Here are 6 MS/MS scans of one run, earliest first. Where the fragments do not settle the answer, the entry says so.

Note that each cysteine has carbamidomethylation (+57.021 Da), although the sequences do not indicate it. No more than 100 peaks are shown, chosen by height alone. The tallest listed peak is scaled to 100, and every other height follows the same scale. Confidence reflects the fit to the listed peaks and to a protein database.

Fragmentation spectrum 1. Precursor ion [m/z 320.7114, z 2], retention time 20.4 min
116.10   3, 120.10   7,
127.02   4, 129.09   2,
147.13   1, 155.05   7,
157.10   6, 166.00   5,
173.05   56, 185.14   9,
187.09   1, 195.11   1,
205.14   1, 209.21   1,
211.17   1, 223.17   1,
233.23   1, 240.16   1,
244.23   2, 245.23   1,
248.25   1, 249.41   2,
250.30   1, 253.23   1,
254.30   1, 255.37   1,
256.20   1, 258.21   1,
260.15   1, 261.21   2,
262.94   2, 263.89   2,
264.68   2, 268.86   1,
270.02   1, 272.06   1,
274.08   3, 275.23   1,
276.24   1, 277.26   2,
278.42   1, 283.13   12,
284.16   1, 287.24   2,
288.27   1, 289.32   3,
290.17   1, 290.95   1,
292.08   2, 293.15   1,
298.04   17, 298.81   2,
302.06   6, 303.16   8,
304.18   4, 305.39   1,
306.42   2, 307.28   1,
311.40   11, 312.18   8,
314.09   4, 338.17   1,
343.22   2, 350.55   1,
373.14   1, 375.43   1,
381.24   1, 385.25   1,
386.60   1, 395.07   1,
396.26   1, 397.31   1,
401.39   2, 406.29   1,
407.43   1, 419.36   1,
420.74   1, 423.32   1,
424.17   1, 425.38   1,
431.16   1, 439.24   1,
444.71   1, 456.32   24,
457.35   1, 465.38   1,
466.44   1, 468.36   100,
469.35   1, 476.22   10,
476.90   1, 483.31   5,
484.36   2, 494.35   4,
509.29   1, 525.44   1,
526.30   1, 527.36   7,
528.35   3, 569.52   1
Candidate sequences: none found

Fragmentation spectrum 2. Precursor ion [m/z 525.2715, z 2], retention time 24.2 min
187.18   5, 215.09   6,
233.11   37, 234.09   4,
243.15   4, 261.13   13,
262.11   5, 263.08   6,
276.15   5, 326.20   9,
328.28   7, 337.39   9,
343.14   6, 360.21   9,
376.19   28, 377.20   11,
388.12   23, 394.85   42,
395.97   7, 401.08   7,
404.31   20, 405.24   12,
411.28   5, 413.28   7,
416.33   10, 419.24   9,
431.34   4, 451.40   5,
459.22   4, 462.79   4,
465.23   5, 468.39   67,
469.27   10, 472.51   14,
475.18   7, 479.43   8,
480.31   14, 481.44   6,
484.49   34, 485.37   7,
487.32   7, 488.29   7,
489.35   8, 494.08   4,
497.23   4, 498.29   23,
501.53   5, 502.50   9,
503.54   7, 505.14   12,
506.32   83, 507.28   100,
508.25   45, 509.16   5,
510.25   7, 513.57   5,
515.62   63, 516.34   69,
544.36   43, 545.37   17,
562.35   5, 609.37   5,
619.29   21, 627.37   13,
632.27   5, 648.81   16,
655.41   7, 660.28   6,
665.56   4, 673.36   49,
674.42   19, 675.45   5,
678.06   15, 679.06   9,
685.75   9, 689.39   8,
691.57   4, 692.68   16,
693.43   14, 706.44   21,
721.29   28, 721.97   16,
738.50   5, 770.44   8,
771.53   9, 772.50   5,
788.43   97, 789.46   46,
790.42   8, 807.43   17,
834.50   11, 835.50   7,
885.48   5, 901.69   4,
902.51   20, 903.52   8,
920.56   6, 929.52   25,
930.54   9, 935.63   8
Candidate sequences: {"ELTSLTEEK": "99%"}
Modified residues: none; Theoretical neutral mass: 1048.5288 Da; Bond coverage: 7 of 8; Source protein: 4-hydroxy-tetrahydrodipicolinate reductase (dapB, P42976); Protein's organism: Bacillus subtilis
Peak identities: y(4) 506.32, prec-H2O++ 516.34, b(5) 544.36, y(6) 706.44, y(5) 619.29, y(7)++ 404.31, y(8)-H2O 902.51, b(5) isotope 545.37, y(7) 807.43, b(6)-H2O 627.37, y(3) 405.24, b(3)-H2O 326.20, y(6)-NH3 689.39, y(4)-NH3 489.35, b(4)-H2O 413.28, a(2) 215.09, y(8) 920.56, b(8)-H2O 885.48, y(2) 276.15, b(2) 243.15, b(4) 431.34

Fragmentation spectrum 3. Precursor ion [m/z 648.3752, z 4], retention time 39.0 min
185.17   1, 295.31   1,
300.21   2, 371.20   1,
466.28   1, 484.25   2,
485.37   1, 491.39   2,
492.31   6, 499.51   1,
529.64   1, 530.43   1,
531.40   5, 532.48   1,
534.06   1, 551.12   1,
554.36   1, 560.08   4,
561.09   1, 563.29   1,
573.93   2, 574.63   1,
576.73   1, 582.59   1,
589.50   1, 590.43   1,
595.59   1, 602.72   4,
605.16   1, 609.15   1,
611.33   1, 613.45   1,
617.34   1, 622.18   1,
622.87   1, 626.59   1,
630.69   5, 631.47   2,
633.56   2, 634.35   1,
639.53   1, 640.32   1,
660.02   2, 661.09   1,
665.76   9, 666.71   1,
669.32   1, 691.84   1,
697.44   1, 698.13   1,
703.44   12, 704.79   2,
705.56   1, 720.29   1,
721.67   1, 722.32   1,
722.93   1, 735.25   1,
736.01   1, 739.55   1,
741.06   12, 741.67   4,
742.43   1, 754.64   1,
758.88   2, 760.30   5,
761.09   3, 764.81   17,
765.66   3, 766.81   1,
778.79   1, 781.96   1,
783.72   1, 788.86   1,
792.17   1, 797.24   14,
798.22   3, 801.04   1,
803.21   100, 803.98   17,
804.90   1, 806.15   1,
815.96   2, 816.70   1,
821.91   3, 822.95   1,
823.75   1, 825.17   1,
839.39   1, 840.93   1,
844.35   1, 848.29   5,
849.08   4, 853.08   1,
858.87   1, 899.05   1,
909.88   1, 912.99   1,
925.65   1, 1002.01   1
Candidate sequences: none found

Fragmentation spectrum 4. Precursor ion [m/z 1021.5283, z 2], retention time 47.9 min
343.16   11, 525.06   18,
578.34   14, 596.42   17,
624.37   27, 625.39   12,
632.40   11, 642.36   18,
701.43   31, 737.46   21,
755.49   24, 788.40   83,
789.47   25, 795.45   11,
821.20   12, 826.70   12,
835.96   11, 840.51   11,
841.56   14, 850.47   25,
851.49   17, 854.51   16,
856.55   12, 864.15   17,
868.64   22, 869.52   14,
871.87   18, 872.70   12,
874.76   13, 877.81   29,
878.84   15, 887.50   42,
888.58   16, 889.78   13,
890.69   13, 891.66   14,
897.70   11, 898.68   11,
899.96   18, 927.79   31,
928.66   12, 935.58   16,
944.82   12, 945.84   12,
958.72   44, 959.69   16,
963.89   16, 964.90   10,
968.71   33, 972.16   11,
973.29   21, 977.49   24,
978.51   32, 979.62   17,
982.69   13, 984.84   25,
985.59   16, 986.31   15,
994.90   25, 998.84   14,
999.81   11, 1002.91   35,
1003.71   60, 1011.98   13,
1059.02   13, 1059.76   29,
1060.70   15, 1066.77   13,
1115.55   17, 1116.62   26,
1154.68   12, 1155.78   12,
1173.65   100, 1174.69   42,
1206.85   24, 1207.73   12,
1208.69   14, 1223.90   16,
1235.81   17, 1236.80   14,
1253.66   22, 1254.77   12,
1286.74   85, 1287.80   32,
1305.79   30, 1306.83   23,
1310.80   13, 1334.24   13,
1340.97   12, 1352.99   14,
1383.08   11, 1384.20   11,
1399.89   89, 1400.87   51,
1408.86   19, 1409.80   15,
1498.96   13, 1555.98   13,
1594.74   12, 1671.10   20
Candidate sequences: no confident match

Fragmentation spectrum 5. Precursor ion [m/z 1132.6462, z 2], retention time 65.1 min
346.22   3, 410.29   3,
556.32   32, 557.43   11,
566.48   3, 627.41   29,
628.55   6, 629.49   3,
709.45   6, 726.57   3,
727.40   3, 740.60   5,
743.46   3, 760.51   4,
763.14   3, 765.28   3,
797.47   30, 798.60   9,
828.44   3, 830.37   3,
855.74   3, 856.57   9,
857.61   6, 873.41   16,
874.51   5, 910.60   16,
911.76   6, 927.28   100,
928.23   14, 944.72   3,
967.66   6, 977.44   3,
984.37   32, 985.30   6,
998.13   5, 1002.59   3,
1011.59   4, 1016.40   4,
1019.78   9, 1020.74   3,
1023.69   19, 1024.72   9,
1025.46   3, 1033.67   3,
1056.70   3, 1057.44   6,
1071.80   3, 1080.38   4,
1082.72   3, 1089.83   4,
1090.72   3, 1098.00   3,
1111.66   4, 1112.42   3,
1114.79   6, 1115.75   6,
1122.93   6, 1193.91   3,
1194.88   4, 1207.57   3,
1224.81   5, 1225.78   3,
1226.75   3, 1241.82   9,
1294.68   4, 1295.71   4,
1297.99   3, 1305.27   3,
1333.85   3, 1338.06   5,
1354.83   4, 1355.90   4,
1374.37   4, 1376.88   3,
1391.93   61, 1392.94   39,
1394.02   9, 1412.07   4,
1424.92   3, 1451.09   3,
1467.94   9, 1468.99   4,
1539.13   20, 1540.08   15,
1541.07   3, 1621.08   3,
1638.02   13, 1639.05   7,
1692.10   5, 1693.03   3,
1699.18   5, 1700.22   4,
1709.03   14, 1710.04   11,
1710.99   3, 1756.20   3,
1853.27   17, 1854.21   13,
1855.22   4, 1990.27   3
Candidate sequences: {"LIANPGCFPTAVLLGLAPLAQK": "99%"}
Modified residues: only the fixed ones; Theoretical neutral mass: 2263.2762 Da; Bond coverage: 15 of 21; Source protein: N-acetyl-gamma-glutamyl-phosphate reductase (argC, P23715); Protein's organism: Bacillus subtilis
Peak identities: y(18)++ 927.28, y(14) 1391.93, y(14) isotope 1392.94, y(19)++ 984.37, y(5) 556.32, y(8) 797.47, y(6) 627.41, y(15) 1539.13, y(10) 1023.69, y(18) 1853.27, b(8) 873.41, y(9) 910.60, y(15) isotope 1540.08, b(17) 1709.03, b(16) 1638.02, y(18) isotope 1854.21, b(17) isotope 1710.04, y(5) isotope 557.43, y(10) isotope 1024.72, y(20)++ 1019.78, y(8) isotope 798.60, b(8)-NH3 856.57, b(14) 1467.94, b(12) 1241.82, b(16) isotope 1639.05, y(6) isotope 628.55, b(7)-NH3 709.45, b(8)-NH3 isotope 857.61, y(9) isotope 911.76, b(17)-NH3 1692.10, y(7) 740.60, b(8) isotope 874.51, b(13) isotope 1355.90, b(13) 1354.83, b(14) isotope 1468.99, b(6) 566.48, b(7) 726.57, y(12) 1193.91, b(17)-NH3 isotope 1693.03, b(16)-NH3 1621.08, b(20) 1990.27, y(3) 346.22

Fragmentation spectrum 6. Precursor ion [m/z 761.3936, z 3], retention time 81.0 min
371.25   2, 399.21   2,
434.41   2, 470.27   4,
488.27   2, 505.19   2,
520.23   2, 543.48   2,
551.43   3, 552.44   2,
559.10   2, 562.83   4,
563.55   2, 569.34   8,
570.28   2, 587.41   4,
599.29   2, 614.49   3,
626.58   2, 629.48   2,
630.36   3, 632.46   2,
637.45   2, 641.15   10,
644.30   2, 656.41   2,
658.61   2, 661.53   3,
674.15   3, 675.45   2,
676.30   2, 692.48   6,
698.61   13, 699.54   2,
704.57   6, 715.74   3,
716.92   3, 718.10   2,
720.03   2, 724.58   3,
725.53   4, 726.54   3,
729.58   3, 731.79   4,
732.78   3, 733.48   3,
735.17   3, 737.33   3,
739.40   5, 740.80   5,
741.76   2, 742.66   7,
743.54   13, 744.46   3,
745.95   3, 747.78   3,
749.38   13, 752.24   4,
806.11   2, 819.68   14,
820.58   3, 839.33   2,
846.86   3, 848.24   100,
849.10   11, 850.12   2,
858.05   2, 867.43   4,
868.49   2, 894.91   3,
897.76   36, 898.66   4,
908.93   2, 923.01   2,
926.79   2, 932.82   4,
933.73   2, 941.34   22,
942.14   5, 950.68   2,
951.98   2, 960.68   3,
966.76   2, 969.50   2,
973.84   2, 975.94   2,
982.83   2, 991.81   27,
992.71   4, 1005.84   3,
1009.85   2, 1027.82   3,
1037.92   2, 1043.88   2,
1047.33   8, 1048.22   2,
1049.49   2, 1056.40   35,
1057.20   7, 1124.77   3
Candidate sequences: no peptide assigned

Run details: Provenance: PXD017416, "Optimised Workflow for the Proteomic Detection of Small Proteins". The specimen is from Bacillus subtilis subsp. subtilis str. 168. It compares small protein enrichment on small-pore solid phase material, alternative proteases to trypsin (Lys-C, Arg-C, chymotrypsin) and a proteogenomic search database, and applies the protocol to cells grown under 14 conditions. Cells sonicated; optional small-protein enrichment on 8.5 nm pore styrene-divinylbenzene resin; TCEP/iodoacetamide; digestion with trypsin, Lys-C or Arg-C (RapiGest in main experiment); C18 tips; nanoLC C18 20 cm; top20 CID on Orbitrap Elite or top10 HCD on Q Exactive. Sample details: strain: 168 trp+; material: cells (intracellular proteins); extract: Lys-C digest; method: LTQ Orbitrap Elite, CID. Digestion was done with trypsin. Fragmented using CID. Fragment masses are of low resolution, good to about 0.5 m/z.